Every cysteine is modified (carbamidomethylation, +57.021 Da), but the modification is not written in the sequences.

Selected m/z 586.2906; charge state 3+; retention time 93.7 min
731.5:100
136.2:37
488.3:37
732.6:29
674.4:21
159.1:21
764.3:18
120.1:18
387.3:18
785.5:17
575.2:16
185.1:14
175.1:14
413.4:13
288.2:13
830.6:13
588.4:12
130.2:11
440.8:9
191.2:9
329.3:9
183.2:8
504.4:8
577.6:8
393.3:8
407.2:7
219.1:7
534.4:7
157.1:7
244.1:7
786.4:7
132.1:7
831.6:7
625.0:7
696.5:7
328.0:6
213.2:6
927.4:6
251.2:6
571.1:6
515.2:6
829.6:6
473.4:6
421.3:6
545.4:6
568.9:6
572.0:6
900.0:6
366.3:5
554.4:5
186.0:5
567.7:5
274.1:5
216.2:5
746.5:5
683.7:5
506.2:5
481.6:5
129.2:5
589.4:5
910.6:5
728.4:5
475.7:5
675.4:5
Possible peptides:
- FASDIDDYVGWTLVR 0.99
Chemical formula: C81H117N19O25 | Matched intensity: 57% | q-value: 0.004 | Source protein: tRNA (guanine-N(7)-)-methyltransferase (trmB, A0A2N9ANV7) | Protein positions: 180-194 | Protein's organism: Methylorubrum extorquens | Order taken from the database: F1-A2, S3-D4
Identified fragments:
731.5:100 "y6"
136.2:37 "Imm-Y"
488.3:37 "y4"
732.6:29 "y6 isotope"
674.4:21 "y5"
159.1:21 "Imm-W"
764.3:18 "b7"
120.1:18 "Imm-F"
387.3:18 "y3"
785.5:17 "?"
575.2:16 "?"
185.1:14 "?"
175.1:14 "y1"
413.4:13 "?"
288.2:13 "b3-18"
830.6:13 "y7"
588.4:12 "?"
130.2:11 "?"
440.8:9 "?"
191.2:9 "a2"
329.3:9 "?"
183.2:8 "?"
504.4:8 "?"
577.6:8 "?"
393.3:8 "?"
407.2:7 "?"
219.1:7 "b2"
534.4:7 "b5"
157.1:7 "y1-18"
244.1:7 "?"
786.4:7 "?"
132.1:7 "?"
831.6:7 "y7 isotope"
625.0:7 "?"
696.5:7 "?"
328.0:6 "?"
213.2:6 "?"
927.4:6 "b8"
251.2:6 "?"
571.1:6 "?"
515.2:6 "?"
829.6:6 "?"
473.4:6 "?"
421.3:6 "b4"
545.4:6 "?"
568.9:6 "?"
572.0:6 "?"
900.0:6 "?"
366.3:5 "y6^2+"
554.4:5 "?"
186.0:5 "?"
567.7:5 "?"
274.1:5 "y2"
216.2:5 "?"
746.5:5 "?"
683.7:5 "?"
506.2:5 "?"
481.6:5 "?"
129.2:5 "?"
589.4:5 "?"
910.6:5 "?"
728.4:5 "?"
475.7:5 "?"
675.4:5 "y5 isotope"

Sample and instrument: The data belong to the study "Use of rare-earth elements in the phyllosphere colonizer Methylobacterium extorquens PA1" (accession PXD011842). In terms of species, the sample is from Methylorubrum extorquens PA1. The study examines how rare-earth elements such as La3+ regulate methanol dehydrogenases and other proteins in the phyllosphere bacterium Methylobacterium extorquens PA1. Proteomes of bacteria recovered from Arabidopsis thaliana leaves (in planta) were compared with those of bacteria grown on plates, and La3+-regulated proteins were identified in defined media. Digestion enzyme: trypsin. Acquisition: HCD on Orbitrap Fusion. Fragment masses are of low resolution, good to about 0.5 m/z.